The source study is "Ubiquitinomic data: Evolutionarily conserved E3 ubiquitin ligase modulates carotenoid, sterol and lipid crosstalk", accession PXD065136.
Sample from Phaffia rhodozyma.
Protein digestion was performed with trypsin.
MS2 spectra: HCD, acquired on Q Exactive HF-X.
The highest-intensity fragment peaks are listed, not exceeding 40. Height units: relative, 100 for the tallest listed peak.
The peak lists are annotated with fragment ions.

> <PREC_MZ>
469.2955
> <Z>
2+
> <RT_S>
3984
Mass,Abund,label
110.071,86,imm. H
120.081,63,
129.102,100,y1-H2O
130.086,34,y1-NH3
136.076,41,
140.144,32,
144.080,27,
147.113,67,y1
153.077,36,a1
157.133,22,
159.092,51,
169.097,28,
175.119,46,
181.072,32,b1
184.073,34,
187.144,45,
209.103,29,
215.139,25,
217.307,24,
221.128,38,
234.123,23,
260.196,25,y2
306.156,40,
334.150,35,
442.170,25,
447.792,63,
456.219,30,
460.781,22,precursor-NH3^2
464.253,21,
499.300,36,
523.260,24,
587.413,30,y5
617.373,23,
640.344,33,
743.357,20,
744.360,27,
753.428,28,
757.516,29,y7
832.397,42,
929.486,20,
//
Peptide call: [Carbamyl]-HAVLLTLK (0.90)
Mods: carbamylation on the N-terminus | Formula: C43H76N12O11 | Monoisotopic mass: 936.5757 Da | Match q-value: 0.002 | Organism: Phaffia rhodozyma | Neutral mass: 936.576 Da | Stretches of unproven order: A2-V3, L4-T6